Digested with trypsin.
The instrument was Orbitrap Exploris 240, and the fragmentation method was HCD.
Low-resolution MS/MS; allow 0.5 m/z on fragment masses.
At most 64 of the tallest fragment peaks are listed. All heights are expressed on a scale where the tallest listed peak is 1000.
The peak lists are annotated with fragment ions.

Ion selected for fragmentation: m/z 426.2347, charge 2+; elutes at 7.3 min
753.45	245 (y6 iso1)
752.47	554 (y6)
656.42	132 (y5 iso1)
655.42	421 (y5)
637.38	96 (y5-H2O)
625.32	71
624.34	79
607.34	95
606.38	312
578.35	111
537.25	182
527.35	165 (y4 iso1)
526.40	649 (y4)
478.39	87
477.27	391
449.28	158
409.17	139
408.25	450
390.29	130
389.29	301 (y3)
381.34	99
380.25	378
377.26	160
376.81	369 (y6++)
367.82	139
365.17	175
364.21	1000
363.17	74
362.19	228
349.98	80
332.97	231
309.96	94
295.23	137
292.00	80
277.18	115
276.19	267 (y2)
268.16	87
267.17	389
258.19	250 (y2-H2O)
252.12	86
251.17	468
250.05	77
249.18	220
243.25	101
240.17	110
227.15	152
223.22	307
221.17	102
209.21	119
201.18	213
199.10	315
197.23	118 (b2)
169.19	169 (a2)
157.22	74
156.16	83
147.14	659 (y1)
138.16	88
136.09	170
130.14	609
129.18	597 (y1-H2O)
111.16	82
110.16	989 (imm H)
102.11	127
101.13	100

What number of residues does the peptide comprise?
A total of 7 residues.

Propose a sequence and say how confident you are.
VPEHIEK (confidence 0.99)